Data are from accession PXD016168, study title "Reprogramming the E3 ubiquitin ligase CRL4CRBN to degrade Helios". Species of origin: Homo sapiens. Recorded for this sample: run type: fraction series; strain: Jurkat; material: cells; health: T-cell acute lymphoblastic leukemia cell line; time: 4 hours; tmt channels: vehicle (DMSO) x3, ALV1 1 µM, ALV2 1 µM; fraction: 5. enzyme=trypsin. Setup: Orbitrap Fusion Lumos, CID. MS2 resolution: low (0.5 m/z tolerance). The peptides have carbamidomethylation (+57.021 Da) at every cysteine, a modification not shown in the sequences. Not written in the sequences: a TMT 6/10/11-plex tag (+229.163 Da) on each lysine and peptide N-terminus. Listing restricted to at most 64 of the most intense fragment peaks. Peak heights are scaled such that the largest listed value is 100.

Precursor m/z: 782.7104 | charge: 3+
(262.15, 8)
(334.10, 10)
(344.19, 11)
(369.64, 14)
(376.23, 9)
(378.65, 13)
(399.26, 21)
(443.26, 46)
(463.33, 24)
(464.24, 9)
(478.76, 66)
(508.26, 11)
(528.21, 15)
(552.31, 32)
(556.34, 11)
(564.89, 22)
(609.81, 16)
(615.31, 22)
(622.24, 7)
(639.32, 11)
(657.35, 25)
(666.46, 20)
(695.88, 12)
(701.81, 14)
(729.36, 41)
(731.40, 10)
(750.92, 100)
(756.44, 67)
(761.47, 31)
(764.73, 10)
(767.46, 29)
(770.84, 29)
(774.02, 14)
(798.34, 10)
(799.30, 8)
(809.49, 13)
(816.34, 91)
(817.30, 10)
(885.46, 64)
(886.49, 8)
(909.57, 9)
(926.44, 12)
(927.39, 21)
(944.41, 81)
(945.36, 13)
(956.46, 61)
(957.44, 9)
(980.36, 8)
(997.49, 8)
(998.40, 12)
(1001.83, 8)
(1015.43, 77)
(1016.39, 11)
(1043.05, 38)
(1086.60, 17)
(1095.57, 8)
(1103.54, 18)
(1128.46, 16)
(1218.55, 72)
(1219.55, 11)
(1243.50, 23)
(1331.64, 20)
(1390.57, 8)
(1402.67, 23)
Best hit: NPS[Formyl]TVEAFDLAQSNSEHSR [75%]; NPST[Formyl]VEAFDLAQSNSEHSR [10%]
The fragments leave the site open.
Protein match: Phosphoribosylformylglycinamidine synthase (PFAS, O15067)
Protein positions: 213-231
Neutral mass: 2345.109 Da
Marked peaks under the best match: y2+ 262.15, b1+ 344.19, y3+ 399.26, b6++ 443.26, b7++ 478.76, y9++ 508.26, y4+ 528.21, b8++ 552.31, b3+ 556.34, y10++ 564.89, b9++ 609.81, y5+ 615.31, y11++ 622.24, b4-H2O+ 639.32, b4+ 657.35, b10++ 666.46, y12++ 695.88, b11++ 701.81, y6+ 729.36, y13++ 731.40, b5+ 756.44, y7-H2O+ 798.34, b13++ 809.49, y7+ 816.34, y7+ iso1 817.30, b6+ 885.46, b6+ iso1 886.49, y8-H2O+ 926.44, y8-NH3+ 927.39, y8+ 944.41, y8+ iso1 945.36, b7+ 956.46, b7+ iso1 957.44, y9-H2O+ 997.49, y9-NH3+ 998.40, y18++ 1001.83, y9+ 1015.43, y9+ iso1 1016.39, b17++ 1043.05, b18++ or b8-NH3+ 1086.60, b8+ 1103.54, y10+ 1128.46, b9+ 1218.55, b9+ iso1 1219.55, y11+ 1243.50, b10+ 1331.64, y12+ 1390.57, b11+ 1402.67